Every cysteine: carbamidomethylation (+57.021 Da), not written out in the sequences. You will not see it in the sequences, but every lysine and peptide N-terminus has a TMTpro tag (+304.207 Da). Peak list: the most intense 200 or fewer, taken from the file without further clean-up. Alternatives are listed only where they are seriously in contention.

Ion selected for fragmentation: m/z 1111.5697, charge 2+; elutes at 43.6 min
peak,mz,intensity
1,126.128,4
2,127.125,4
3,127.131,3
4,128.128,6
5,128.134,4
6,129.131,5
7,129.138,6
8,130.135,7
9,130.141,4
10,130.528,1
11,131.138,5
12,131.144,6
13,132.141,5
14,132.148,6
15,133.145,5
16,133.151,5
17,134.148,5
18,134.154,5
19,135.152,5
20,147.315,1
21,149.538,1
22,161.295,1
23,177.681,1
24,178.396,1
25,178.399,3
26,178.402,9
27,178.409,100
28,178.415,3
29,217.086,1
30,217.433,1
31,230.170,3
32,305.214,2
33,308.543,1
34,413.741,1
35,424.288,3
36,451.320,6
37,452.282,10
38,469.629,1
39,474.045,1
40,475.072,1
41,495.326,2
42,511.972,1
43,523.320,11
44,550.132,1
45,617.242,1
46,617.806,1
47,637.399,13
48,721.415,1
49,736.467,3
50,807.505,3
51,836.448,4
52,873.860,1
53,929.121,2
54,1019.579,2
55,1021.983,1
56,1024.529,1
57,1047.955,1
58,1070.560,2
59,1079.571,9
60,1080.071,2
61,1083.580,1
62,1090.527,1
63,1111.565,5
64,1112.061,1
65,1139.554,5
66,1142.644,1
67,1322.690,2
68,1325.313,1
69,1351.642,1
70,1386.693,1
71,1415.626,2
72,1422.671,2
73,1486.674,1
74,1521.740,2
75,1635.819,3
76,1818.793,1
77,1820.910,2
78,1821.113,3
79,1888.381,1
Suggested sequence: FAPTDTSDM[+15.9949]EAVWK
Confidence in the match: 99%
Chemical formula: C87[13C]14H154N18[15N]4O31S; Mass error: +1.2 ppm; Intensity explained: 56%; Cleavages seen: 10 of 13; Protein match: Vesicle-associated membrane protein-associated protein B/C (VAPB, O95292); Observed mass: 2221.125 Da; Peptide ends: one end was not made by the enzyme
Matched peaks: 637.399 y2, 523.320 b2, 452.282 b1, 1079.571 parent-CH4SO++, 130.135 tag reporter, 128.128 tag reporter, 132.148 tag reporter, 129.138 tag reporter, 451.320 y1, 131.144 tag reporter, 134.154 tag reporter, 134.148 tag reporter, 133.145 tag reporter, 1111.565 parent++, 129.131 tag reporter, 133.151 tag reporter, 132.141 tag reporter, 131.138 tag reporter, 1139.554 b8, 135.152 tag reporter, 130.141 tag reporter, 128.134 tag reporter, 127.125 tag reporter, 836.448 b5, 126.128 tag reporter, 127.131 tag reporter, 736.467 y3, 807.505 y4, 424.288 a1, 1635.819 y12-CH4SO, 1080.071 parent-CH4SO++ 13C, 305.214 cleaved tag, 1422.671 b11-CH4SO, 1019.579 y6-CH4SO, 495.326 a2, 1521.740 b12-CH4SO, 1322.690 y9-CH4SO, 1415.626 b10, 1083.580 y6, 721.415 b4, 1486.674 b11, 617.242 internal PTDTSD, 1024.529 b7, 1386.693 y9, 1351.642 b10-CH4SO, 1112.061 parent++ 13C

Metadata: Taxon: Homo sapiens. enzyme=trypsin. The spectra come from Orbitrap Fusion Lumos, and fragmentation was by HCD.